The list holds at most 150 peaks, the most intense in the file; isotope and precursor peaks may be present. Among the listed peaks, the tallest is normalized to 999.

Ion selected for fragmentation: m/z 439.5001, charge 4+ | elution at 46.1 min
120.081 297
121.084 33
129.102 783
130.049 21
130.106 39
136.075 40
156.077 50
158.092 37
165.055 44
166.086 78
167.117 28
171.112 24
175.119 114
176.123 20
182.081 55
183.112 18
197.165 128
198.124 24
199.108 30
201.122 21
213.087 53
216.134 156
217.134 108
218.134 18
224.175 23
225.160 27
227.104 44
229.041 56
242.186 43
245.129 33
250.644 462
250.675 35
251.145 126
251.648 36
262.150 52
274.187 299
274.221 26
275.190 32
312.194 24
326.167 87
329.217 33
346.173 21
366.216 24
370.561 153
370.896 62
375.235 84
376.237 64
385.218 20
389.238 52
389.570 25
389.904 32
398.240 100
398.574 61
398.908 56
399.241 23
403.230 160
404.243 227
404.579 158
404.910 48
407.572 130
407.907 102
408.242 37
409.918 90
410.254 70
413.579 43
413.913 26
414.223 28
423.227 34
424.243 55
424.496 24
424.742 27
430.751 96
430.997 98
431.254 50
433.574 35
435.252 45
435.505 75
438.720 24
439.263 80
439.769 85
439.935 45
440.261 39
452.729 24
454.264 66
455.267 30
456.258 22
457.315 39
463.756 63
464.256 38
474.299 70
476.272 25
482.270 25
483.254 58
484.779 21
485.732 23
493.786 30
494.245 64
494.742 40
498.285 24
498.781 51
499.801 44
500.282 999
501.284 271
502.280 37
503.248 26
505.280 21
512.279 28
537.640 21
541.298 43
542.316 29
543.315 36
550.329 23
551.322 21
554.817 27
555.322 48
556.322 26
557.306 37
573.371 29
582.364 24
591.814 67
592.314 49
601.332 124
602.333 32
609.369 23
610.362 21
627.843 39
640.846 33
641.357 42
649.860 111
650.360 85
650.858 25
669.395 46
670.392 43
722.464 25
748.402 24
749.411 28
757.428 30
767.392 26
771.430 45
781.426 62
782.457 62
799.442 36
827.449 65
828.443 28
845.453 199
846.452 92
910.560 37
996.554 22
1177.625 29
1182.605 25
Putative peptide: KRIPIEDGSGEVVLSR
Confidence in the match: moderate, 80%
Also possible: KIRPIEDGSGEVVLSR - very weak, 10%
The order of two neighbouring residues is in doubt.
Precursor neutral mass: 1753.971 Da
Peak identities, assuming the first:
| m/z | ion |
|---|---|
| 158.092 | y1-NH3 |
| 175.119 | y1 |
| 176.123 | y1 iso1 |
| 245.129 | y2-NH3 |
| 262.150 | y2 |
| 375.235 | y3 |
| 474.299 | y4 |
| 498.781 | b9++ |
| 573.371 | y5 |
| 591.814 | b11++ |
| 592.314 | b11++ iso1 |
| 996.554 | b9 |
| 1182.605 | b11 |
Probably mixed in: KISKPDLKPFTPEVR, 4+, precursor 439.51. Ions: b2 242.186, y2 274.187, b3 329.217, y3 403.230, b4 457.315, y4 500.282, y5 601.332, b6 669.395, y6 748.402, y7 845.453

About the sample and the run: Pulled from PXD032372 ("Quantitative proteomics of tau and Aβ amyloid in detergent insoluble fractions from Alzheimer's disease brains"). The biological source of the sample is Homo sapiens. The sample was digested using Lys-N. The spectra come from Orbitrap Eclipse, and fragmentation was by HCD.